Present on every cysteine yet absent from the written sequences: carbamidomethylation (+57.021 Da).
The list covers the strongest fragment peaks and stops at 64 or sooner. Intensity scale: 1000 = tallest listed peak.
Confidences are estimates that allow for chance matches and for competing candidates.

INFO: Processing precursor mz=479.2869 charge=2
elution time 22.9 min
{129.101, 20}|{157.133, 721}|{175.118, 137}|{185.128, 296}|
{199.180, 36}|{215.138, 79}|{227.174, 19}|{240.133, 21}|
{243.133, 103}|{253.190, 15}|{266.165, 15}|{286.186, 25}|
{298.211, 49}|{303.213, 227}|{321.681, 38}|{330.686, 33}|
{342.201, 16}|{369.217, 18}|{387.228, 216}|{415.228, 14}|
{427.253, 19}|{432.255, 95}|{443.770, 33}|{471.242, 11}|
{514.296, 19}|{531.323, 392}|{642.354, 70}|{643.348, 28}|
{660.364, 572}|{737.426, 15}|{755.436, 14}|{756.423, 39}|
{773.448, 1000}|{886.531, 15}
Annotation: {"y1 +R": 175.12, "y2 +K": 303.21, "y3 +E": 432.26, "y4 +V": 531.32, "y4++": 266.17, "y5 +E": 660.36, "y5++": 330.69, "y6 +L": 773.45, "y6++": 387.23, "y7 +I": 886.53, "y7++": 443.77, "b2 +AI": 185.13, "b3 +L": 298.21, "b4 +E": 427.25, "y2-NH3": 286.19, "y3-NH3": 415.23, "y4-NH3": 514.30, "y5-H2O": 642.35, "y5-H2O++": 321.68, "y6-H2O": 755.44, "y6-NH3": 756.42, "a2": 157.13, "int. IL-CO": 199.18, "int. LE-CO": 215.14, "int. IL": 227.17, "int. LE": 243.13, "int. LEV": 342.20, "int. LEVE": 471.24}
Top hit: AILEVEKR [99%]
PTMs: none | Monoisotopic mass: 956.5655 Da | Share of listed intensity explained: 97% | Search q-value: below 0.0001 | Source protein: Mannonate dehydratase (uxuA, A5FC71) | Species: Flavobacterium johnsoniae | Neutral mass: 956.559 Da | Residues whose order the peaks leave open: none

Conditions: Sample organism: Flavobacterium johnsoniae UW101. The sample: strain: UW101; material: soluble fraction; extract: SDS-PAGE gel bands, trypsin digest. Peptides were generated by digestion with trypsin. The instrument was Orbitrap Fusion Lumos.